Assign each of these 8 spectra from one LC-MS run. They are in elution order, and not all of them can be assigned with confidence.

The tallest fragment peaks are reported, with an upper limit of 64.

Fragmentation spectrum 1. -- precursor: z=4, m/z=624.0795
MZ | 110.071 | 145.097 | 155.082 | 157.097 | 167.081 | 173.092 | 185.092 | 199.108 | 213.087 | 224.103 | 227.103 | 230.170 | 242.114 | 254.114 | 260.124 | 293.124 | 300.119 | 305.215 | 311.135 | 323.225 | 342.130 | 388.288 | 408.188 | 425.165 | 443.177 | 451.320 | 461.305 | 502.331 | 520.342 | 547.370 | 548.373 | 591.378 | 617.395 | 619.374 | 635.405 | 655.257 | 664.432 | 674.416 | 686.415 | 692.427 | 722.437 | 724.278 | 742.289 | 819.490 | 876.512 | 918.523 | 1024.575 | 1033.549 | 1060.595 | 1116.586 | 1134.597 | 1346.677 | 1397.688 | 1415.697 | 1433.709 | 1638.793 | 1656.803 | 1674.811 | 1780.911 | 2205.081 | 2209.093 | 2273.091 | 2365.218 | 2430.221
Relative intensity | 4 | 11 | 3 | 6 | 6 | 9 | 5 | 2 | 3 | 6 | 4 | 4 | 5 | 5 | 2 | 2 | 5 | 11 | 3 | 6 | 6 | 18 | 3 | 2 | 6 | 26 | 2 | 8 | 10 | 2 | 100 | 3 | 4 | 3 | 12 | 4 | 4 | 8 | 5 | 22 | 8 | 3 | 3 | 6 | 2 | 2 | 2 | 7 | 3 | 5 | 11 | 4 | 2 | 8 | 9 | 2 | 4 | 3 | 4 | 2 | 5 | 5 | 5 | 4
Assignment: TASK(tmtpro)PEDTPDSPSGPSSPK(tmtpro)
Match confidence: very strong, 99%
Next best: n/a
Modified residues: a TMTpro tag on K4 and a TMTpro tag on K19 | Monoisotopic mass: 2492.2892 Da
Explained peaks:
548.37: y2+
451.32: y1+
692.43: b4+
635.41: y3+
145.10: a2+
305.22: intact tag
1134.60: b8+
520.34: internal SK(tmtpro)
1433.71: b11+
173.09: b2+
674.42: b4-H2O+
1415.70: b11-H2O+
502.33: internal SK(tmtpro)-H2O
722.44: y4+
1033.55: b7+
167.08: internal SP-H2O
157.10: internal SP-CO
443.18: internal PEDT
342.13: internal PED
819.49: y5+
242.11: b3-H2O+
300.12: internal PDS
185.09: internal SP
1116.59: b8-H2O+
1656.80: b14-H2O+
664.43: a4+
227.10: internal PE
655.26: internal PEDTPD
617.40: y3-H2O+
1346.68: b10+
213.09: internal PD
1674.81: b14+
155.08: b2-H2O+
591.38: internal ASK(tmtpro)
1060.60: y8+
876.51: y6+
199.11: internal TP
918.52: b6+
260.12: b3+

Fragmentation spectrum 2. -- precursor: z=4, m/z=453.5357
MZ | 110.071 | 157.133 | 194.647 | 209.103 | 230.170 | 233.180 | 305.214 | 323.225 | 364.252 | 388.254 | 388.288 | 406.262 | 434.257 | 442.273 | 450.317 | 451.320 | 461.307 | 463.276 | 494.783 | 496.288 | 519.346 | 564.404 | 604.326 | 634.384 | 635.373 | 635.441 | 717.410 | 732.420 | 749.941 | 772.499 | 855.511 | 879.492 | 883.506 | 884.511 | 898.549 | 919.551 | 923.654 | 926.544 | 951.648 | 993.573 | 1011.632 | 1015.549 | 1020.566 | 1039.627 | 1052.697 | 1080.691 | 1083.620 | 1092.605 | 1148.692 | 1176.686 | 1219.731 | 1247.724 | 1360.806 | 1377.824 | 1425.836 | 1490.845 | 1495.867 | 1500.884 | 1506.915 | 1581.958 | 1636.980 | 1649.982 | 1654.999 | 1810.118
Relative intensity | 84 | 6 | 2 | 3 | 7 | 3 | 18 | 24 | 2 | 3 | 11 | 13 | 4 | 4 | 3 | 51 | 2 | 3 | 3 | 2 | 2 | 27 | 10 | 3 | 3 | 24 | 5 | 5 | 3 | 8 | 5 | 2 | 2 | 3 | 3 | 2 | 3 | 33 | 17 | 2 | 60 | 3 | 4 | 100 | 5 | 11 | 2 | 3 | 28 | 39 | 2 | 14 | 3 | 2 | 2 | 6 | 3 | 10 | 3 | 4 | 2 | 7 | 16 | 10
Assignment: (tmtpro)-TLK(tmtpro)EPNS(-h2o)K(tmtpro)
Match confidence: very weak, 20%
Next best: (tmtpro)-TLK(tmtpro)E(-h2o)PNSK(tmtpro) [very weak, 20%]
Explained peaks (first sequence):
451.32: y1+
305.21: intact tag
951.65: b3+
406.26: b1+
1080.69: b4+
1052.70: a4+
634.38: y3+
923.65: a3+
1360.81: b7+
519.35: b2+

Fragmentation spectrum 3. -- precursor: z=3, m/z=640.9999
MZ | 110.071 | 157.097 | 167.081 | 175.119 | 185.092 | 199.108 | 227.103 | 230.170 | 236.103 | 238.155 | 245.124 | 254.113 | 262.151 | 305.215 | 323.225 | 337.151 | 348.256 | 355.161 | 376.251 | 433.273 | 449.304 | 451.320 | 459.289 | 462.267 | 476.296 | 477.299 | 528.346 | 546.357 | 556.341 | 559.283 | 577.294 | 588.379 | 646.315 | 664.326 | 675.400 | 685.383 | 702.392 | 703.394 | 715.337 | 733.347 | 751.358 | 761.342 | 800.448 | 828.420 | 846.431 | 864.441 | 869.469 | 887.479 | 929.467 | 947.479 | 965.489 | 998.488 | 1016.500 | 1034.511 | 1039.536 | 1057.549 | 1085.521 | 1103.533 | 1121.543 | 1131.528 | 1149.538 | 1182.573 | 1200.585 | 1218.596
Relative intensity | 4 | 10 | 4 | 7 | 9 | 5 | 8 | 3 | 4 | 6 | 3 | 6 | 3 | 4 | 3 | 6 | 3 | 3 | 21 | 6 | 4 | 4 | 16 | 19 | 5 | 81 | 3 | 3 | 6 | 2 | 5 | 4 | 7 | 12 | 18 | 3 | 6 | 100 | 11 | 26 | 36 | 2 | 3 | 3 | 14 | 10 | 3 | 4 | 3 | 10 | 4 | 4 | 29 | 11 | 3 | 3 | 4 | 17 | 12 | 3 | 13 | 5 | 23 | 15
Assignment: (tmtpro)-ATPEPSST(-h2o)LSSDTVSR
Match confidence: weak, 50%
Next best: (tmtpro)-ATPEPSS(-h2o)TLSSDTVSR [very weak, 20%]; (tmtpro)-ATPEPSSTLS(-h2o)SDTVSR [very weak, 15%]
Explained peaks (first sequence):
703.39: b4+
477.30: b2+
751.36: y7+
1016.50: y10-H2O+
733.35: y7-H2O+
1200.59: y12-H2O+
376.25: b1+
462.27: y4+
675.40: a4+
1103.53: y11-H2O+
459.29: b2-H2O+
1218.60: y12+
846.43: y8-H2O+
1121.54: y11+
664.33: y6+
1034.51: y10+
947.48: y9+
157.10: internal PS-CO
864.44: y8+
185.09: internal PS
227.10: internal PE
175.12: y1+
646.32: y6-H2O+
556.34: b3-H2O+
199.11: internal TP
577.29: y5+
167.08: internal PS-H2O
305.22: intact tag
449.30: a2+
887.48: b6+
685.38: b4-H2O+
546.36: a3+
1039.54: b8-H2O+
869.47: b6-H2O+
1057.55: b8+
348.26: a1+
929.47: y9-H2O+
355.16: internal PSST(-h2o)
262.15: y2+
800.45: b5+
245.12: y2-NH3+
559.28: y5-H2O+

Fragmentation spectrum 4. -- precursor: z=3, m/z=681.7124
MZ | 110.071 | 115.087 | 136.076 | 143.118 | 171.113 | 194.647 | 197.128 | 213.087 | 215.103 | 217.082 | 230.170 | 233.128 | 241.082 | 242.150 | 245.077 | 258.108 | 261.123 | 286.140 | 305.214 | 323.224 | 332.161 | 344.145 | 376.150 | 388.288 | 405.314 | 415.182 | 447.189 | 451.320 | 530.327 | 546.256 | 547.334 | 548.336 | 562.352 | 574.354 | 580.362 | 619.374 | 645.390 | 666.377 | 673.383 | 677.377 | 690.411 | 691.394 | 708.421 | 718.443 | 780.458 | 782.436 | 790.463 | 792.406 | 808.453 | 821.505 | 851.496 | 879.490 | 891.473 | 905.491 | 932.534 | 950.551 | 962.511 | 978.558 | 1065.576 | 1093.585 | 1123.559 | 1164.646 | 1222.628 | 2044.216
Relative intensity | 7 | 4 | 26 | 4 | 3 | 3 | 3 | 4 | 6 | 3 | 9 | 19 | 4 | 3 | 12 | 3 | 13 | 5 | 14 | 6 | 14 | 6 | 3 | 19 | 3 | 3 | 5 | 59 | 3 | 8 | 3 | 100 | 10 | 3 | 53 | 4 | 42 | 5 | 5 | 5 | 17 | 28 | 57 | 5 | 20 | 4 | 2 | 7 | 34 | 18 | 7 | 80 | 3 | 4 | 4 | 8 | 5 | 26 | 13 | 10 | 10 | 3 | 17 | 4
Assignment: K(tmtpro)DPYAVDEIQEK(tmtpro)
Match confidence: very strong, 99%
Next best: n/a
Modified residues: a TMTpro tag on K1 and a TMTpro tag on K12 | Monoisotopic mass: 2042.1181 Da
Explained peaks:
548.34: b2+
879.49: b5+
451.32: y1+
708.42: y3+
580.36: y2+
645.39: b3+
808.45: b4+
691.39: y3-NH3+
978.56: b6+
136.08: Imm-Y
780.46: a4+
233.13: internal PY-CO
821.51: y4+
1222.63: b8+
690.41: y3-H2O+
305.21: intact tag
332.16: internal PYA
261.12: internal PY
1065.58: y6+
245.08: internal DE
1093.59: b7+
562.35: y2-H2O+
546.26: internal PYAVD
950.55: y5+
851.50: a5+
215.10: internal VD
344.15: internal VDE
447.19: internal DPYA
286.14: internal AVD
932.53: y5-H2O+
143.12: internal AV-CO
213.09: internal DP
530.33: b2-H2O+
1164.65: y7+
171.11: internal AV
242.15: internal IQ
376.15: internal DPY
405.31: a1+
217.08: internal DE-CO
258.11: internal QE
415.18: internal AVDE

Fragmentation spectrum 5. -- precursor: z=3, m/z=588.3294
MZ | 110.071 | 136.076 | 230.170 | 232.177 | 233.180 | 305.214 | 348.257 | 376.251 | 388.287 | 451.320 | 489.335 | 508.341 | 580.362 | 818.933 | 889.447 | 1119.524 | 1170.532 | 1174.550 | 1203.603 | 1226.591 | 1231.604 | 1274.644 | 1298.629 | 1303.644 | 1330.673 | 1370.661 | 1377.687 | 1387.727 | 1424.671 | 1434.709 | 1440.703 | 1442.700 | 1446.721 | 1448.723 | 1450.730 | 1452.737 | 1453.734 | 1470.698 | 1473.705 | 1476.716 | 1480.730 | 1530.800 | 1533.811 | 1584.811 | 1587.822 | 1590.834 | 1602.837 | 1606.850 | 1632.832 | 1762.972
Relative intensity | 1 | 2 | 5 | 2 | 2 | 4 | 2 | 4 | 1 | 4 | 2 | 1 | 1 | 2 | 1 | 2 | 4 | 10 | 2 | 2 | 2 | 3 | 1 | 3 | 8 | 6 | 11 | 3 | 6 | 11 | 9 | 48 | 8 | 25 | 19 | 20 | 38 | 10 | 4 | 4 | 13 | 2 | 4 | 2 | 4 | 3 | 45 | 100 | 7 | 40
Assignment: no confident match

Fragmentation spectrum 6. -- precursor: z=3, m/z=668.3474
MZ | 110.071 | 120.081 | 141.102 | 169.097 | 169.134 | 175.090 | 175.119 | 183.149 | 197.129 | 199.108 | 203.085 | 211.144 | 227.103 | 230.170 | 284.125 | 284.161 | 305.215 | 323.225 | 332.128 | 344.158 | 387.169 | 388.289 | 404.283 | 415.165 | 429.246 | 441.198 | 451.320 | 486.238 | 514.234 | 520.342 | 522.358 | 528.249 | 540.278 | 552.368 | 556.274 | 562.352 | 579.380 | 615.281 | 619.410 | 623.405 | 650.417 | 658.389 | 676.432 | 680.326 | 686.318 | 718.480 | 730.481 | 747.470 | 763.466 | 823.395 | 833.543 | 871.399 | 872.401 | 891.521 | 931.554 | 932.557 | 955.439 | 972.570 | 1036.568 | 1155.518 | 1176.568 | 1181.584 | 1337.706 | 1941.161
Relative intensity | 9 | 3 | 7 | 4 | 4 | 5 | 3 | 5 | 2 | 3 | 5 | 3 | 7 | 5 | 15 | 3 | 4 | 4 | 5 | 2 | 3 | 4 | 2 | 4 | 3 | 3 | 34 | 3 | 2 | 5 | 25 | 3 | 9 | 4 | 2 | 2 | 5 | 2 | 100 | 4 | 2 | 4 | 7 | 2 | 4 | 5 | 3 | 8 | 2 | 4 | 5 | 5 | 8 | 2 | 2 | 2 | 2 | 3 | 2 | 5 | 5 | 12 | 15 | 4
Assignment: MAEPVSAGQPEGMVPAK(tmtpro)
Match confidence: very strong, 99%
Next best: n/a
Modified residues: a TMTpro tag on K17 | Monoisotopic mass: 2002.0188 Da
Explained peaks:
619.41: y3+
451.32: y1+
522.36: y2+
284.13: internal PEG
540.28: internal PVSAGQ
141.10: internal PA-CO
227.10: internal EP
203.09: b2+
718.48: y4+
175.09: a2+
871.40: b9+
332.13: b3+
305.22: intact tag
415.17: internal PEGM
169.10: internal PA
169.13: internal PV-CO
686.32: b7+
528.25: b5+
199.11: internal EP-CO
284.16: internal PVS
514.23: internal PEGMV
197.13: internal PV
344.16: internal SAGQ
615.28: b6+

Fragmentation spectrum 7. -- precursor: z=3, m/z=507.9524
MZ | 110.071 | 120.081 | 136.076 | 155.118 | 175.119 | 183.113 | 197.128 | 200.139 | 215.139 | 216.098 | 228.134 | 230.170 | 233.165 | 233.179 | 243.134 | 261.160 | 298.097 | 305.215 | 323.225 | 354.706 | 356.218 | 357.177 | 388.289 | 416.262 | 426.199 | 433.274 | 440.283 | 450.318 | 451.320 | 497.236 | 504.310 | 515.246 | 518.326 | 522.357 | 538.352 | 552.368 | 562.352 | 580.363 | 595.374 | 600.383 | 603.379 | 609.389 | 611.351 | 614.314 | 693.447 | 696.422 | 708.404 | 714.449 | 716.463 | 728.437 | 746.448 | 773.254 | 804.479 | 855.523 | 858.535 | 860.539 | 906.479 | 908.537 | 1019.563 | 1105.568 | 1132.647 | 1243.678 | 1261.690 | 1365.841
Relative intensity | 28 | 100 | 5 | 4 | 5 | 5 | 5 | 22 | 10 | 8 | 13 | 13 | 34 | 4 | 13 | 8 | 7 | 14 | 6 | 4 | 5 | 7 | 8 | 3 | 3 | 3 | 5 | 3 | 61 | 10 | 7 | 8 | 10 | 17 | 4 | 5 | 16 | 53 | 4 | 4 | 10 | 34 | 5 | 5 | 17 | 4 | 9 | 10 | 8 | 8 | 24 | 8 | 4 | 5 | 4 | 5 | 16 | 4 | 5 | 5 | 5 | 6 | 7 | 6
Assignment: NLESAVSQIEK(tmtpro)
Match confidence: very strong, 99%
Next best: n/a
Modified residues: a TMTpro tag on K11 | Monoisotopic mass: 1520.8371 Da
Explained peaks:
451.32: y1+
580.36: y2+
200.14: a2+
693.45: y3+
562.35: y2-H2O+
305.22: intact tag
228.13: b2+
497.24: b5-H2O+
515.25: b5+
357.18: b3+
504.31: y6++
614.31: b6+
908.54: y5+
804.48: y4-NH3+
426.20: b4-H2O+

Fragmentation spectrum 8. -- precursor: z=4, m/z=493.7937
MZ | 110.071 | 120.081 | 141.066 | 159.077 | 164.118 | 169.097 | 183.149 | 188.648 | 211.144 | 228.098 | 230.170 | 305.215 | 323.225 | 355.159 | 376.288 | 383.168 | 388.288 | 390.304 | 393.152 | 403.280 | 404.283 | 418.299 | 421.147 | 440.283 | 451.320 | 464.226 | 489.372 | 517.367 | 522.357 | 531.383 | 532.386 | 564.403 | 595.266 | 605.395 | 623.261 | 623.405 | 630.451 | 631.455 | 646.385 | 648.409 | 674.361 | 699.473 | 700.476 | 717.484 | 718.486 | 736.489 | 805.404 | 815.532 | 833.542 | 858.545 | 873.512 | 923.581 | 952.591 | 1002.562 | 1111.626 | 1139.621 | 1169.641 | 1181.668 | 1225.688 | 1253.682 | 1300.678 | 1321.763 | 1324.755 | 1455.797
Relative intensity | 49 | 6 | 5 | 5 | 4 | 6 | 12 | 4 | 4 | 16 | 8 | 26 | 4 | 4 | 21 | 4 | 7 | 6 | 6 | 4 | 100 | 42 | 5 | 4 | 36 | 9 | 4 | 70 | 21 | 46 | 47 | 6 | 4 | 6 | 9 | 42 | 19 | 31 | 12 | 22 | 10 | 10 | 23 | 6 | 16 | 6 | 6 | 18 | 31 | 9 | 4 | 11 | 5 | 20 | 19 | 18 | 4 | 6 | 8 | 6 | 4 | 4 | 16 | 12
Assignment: (tmtpro)-VIMVT(-h2o)GDHPITAK(tmtpro)
Match confidence: weak, 60%
Next best: (tmtpro)-VIMVTGD(-h2o)HPITAK(tmtpro) [very weak, 25%]
Explained peaks (first sequence):
404.28: b1+
517.37: b2+
110.07: Imm-H
623.41: y3+
451.32: y1+
833.54: y5+
305.22: intact tag
648.41: b3+
376.29: a1+
522.36: y2+
1002.56: b7+
1111.63: a8+
1139.62: b8+
815.53: y5-H2O+
718.49: y4-H2O+
1324.76: y10+
183.15: internal PI-CO
1455.80: y11+
1225.69: y9+
736.49: y4+
393.15: internal T(-h2o)GDH
605.40: y3-H2O+
952.59: y6-H2O+
141.07: internal T(-h2o)G
211.14: internal PI
355.16: internal VT(-h2o)GD
489.37: a2+

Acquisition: Organism(s): Rattus norvegicus. Recorded for this sample: material: hippocampus; time: young adult (8 weeks old at start); tmt mix: ethanol gavage and water gavage rats; fraction: 13. The peptides come from proteins digested with trypsin. Mass spectrometer used: Q Exactive HF.